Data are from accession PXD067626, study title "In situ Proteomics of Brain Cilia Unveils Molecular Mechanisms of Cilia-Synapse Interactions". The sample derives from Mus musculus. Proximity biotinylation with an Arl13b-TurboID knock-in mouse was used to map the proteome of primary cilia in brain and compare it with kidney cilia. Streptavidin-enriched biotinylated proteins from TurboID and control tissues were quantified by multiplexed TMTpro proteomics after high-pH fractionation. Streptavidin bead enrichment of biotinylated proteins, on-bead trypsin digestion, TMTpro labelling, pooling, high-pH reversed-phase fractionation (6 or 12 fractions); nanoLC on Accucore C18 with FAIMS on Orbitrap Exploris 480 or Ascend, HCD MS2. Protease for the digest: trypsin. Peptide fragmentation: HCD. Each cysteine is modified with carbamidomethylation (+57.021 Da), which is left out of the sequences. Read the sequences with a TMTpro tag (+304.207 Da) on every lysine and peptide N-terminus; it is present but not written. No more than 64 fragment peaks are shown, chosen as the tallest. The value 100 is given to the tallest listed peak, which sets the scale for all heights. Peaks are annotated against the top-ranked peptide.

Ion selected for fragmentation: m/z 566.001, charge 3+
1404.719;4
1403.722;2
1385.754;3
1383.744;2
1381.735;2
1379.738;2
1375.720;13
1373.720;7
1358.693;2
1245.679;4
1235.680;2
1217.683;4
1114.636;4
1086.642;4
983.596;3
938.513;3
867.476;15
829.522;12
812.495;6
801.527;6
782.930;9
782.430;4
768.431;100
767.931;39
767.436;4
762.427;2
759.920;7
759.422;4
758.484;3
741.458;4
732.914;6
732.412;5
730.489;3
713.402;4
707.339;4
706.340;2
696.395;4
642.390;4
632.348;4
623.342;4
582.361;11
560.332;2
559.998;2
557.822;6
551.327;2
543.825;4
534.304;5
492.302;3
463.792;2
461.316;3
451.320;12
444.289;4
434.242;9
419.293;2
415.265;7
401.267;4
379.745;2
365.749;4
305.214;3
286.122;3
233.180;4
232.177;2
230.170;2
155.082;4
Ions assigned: 451.320 [y1]; 582.361 [y2]; 713.402 [y3]; 867.476 [y5]; 434.242 [y5^2+]; 938.513 [y6]; 1235.680 [y9]; 461.316 [b1]; 758.484 [b4]; 379.745 [b4^2+]; 829.522 [b5]; 415.265 [b5^2+]; 463.792 [b6^2+]; 983.596 [b7]; 492.302 [b7^2+]; 1114.636 [b8]; 557.822 [b8^2+]; 1245.679 [b9]; 623.342 [b9^2+]; 642.390 [b3-NH3]; 741.458 [b4-NH3]; 812.495 [b5-NH3]; 730.489 [a4]; 801.527 [a5]; 1086.642 [a8]; 1217.683 [a9]; 559.998 [parent-H2O^3+]; 286.122 [int. PGM]; 305.214 [whole tag]; 560.332 [parent-H2O^3+ iso1]
Peptide call: RPTVAPGMMK
Match probability: 99%
Lower-ranked matches: none close
Chemical formula: C62[13C]14H132N16[15N]4O18S2
Monoisotopic mass: 1694.9821 Da
Protein match: Brefeldin A-inhibited guanine nucleotide-exchange protein 3 (Arfgef3, Q3UGY8)
Neutral mass: 1694.981 Da
Residues whose order the peaks leave open: P2-V4